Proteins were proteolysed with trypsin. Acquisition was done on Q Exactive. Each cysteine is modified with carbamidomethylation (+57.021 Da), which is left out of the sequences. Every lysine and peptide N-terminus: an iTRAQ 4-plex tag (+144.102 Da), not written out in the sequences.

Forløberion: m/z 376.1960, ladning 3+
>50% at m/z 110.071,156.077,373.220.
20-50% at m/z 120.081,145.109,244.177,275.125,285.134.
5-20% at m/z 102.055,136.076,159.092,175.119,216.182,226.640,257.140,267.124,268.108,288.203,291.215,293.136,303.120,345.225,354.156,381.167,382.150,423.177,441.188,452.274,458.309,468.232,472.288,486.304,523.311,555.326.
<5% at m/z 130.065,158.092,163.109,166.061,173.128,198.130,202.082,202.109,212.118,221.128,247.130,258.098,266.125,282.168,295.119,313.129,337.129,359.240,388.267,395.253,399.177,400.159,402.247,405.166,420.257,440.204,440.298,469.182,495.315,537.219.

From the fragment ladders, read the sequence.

The precursor's neutral mass is 1125.566 Da, given m/z 376.1960 and charge 3+.

y-ion ladder, read starting at the C-terminus, from H2O plus a proton (19.018):
y1 156.077: +137.059 = H
y2 293.136: +137.059 = H
y3 440.204: +147.068 = F
Interval from the last y ion to the full peptide (MH+): 686.37 = residues not identified by this step

The b-ion series, read from the N-terminus, with a start of 1.007 (one proton):
b1 244.177: +243.170 = V with the terminal +144.10
b2 373.220: +129.043 = E
b3 486.304: +113.084 = L/I

b 486.304 plus y 440.204 differs from the neutral mass plus two protons by 201.07 = a gap that fits N + S (order open)

That gives VEL{201.07}FHH; these steps do not settle the rest. L = Leu or Ile.

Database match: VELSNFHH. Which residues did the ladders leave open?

SN weighs 201.075, for the gap of 201.07.
Calculated mass 1125.569 Da; observed 1125.566 Da.

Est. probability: 99%
Assigned peaks:
  102.06 immonium E
  110.07 immonium H
  120.08 immonium F
  145.11 whole tag
  156.08 y1
  202.08 int(SN)
  216.18 a1
  244.18 b1
  257.14 int(FH-CO)
  275.13 y2-H2O
  285.13 int(FH)
  293.14 y2
  345.23 a2
  373.22 b2
  399.18 int(NFH)
  440.20 y3
  458.31 a3
  486.30 b3
  537.22 y4-NH3
  555.33 b4-H2O